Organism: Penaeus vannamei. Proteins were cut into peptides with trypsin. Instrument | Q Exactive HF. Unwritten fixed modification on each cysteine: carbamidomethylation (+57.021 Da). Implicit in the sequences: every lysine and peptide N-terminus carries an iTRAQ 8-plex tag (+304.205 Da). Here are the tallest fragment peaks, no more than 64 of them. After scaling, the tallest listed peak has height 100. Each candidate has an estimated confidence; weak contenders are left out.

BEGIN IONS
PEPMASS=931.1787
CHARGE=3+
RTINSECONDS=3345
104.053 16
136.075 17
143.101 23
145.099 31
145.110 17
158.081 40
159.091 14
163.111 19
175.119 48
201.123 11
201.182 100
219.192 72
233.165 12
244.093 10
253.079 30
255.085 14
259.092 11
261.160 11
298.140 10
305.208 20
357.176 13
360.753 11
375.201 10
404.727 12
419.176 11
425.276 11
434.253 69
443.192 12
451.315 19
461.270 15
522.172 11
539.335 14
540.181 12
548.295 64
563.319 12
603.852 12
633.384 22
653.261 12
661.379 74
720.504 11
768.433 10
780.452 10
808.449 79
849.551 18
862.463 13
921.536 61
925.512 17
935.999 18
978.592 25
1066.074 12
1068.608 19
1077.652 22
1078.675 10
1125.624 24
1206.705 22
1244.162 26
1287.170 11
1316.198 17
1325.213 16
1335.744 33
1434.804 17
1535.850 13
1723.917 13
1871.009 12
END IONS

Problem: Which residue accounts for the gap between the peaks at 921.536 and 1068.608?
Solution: A residue mass of 147.068, that of phenylalanine (F), matches the observed gap of 147.072.

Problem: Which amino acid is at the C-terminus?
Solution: Arginine (R)

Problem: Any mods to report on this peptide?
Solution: No, none.

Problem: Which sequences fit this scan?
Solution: ENIFIFGMTVEEVEELKR
Probability: 99%

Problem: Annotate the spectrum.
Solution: 808.449 b4, 661.379 b3, 434.253 b1, 548.295 b2, 921.536 b5, 175.119 y1, 1335.744 y8, 978.592 y5, 1125.624 b7, 1077.652 y6, 1206.705 y7, 633.384 a3, 1068.608 b6, 849.551 y4, 935.999 y13++, 925.512 parent-NH3+++, 1434.804 y9, 104.053 Imm-M, 539.335 y6++, 1535.850 y10, 862.463 y12++, 1723.917 y12, 1871.009 y13, 603.852 y7++, 1066.074 y15++, 233.165 internal IF-CO, 425.276 y4++, 720.504 y3, 201.123 internal TV, 259.092 internal EE, 360.753 y3++, 261.160 internal IF, 375.201 internal NIF, 768.433 y10++, 780.452 a4

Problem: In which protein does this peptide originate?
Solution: Alpha-1,4 glucan phosphorylase (GP, A0A4Y5R007), residues 707 to 724; it is shared, with other genes numbering 1.